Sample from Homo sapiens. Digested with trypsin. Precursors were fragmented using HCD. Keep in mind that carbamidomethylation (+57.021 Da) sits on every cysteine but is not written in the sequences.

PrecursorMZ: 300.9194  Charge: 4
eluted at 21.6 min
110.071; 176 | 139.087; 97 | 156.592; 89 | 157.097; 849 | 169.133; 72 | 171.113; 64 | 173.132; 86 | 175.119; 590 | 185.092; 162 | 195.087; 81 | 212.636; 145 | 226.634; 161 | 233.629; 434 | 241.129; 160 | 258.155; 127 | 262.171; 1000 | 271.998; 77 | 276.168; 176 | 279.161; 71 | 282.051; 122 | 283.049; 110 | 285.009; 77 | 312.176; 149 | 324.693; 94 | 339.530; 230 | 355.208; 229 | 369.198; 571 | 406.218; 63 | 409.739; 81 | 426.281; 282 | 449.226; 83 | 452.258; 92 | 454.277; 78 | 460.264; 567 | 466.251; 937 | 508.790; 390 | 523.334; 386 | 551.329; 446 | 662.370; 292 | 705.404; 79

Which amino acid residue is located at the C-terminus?
Arginine, written R.

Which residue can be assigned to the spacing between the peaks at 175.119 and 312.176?
The separation is 137.057, consistent with histidine (H) at residue mass 137.059.

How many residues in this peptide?
Number of residues: 11.

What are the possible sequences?
SPPTRPVPGHR, probability 99%

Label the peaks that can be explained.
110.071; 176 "immonium H" | 139.087; 97 "?" | 156.592; 89 "y2^2" | 157.097; 849 "a2" | 169.133; 72 "?" | 171.113; 64 "?" | 173.132; 86 "?" | 175.119; 590 "y1" | 185.092; 162 "b2" | 195.087; 81 "int GH" | 212.636; 145 "?" | 226.634; 161 "?" | 233.629; 434 "y4^2" | 241.129; 160 "?" | 258.155; 127 "int TR" | 262.171; 1000 "?" | 271.998; 77 "?" | 276.168; 176 "?" | 279.161; 71 "y10^4" | 282.051; 122 "?" | 283.049; 110 "?" | 285.009; 77 "?" | 312.176; 149 "y2" | 324.693; 94 "?" | 339.530; 230 "y9^3" | 355.208; 229 "int PTR" | 369.198; 571 "y3" | 406.218; 63 "?" | 409.739; 81 "y7^2" | 426.281; 282 "?" | 449.226; 83 "y4-NH3" | 452.258; 92 "int PPTR" | 454.277; 78 "int TRPV" | 460.264; 567 "y8^2" | 466.251; 937 "y4" | 508.790; 390 "y9^2" | 523.334; 386 "?" | 551.329; 446 "int PTRPV" | 662.370; 292 "y6" | 705.404; 79 "?"